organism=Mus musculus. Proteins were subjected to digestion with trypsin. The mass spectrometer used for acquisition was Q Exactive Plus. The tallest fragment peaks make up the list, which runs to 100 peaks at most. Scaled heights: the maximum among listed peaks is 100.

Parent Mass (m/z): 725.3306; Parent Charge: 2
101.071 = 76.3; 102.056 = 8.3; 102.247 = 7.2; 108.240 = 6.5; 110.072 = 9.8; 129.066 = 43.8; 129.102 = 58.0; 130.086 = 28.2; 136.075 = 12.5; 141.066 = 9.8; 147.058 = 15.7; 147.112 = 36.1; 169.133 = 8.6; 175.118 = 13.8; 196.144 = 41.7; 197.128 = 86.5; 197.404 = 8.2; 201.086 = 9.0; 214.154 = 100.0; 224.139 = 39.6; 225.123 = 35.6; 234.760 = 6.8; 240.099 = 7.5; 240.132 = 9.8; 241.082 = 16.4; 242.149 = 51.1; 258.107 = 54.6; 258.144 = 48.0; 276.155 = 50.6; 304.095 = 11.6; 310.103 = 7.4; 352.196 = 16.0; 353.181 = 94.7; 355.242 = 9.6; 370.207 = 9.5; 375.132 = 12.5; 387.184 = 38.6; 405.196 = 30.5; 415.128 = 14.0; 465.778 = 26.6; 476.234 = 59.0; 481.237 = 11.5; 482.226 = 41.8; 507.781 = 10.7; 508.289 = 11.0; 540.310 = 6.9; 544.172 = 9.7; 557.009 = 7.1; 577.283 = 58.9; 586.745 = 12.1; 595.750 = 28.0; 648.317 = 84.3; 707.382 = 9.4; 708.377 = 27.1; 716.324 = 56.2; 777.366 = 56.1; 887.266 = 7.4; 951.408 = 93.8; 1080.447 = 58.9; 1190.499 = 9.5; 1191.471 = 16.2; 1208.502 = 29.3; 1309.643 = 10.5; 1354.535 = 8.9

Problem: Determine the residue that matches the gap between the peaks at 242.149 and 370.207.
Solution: Measured gap 128.058 versus residue mass 128.059: a match to glutamine (Q).

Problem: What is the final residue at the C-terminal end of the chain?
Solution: Lysine, written K.

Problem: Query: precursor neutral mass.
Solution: It is 1448.647 Da, since (m/z − 1.00728) × 2 gives that value.

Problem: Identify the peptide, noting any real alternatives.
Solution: QLQEC[Propionamide]EATAEEK 0.90

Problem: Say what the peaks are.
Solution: 147.112 [y1+] | 276.155 [y2+] | 405.196 [y3+] | 476.234 [y4+] | 577.283 [y5+] | 648.317 [y6+] | 777.366 [y7+] | 951.408 [y8+] | 1080.447 [y9+] | 1208.502 [y10+] | 242.149 [b2+] | 370.207 [b3+] | 129.102 [y1-H2O+] | 130.086 [y1-NH3+] | 258.144 [y2-H2O+] | 387.184 [y3-H2O+] | 1190.499 [y10-H2O+] | 1191.471 [y10-NH3+] | 595.750 [y10-H2O++] | 224.139 [b2-H2O+] | 225.123 [b2-NH3+] | 352.196 [b3-H2O+] | 353.181 [b3-NH3+] | 481.237 [b4-H2O+] | 482.226 [b4-NH3+] | 101.071 [a1+] | 214.154 [a2+] | 716.324 [precursor-H2O++] | 201.086 [int. EA] | 240.099 [int. QE-H2O] | 258.107 [int. QE] | 304.095 [int. EC[Propionamide]] | 375.132 [int. C[Propionamide]EA] | 102.056 [Imm-E]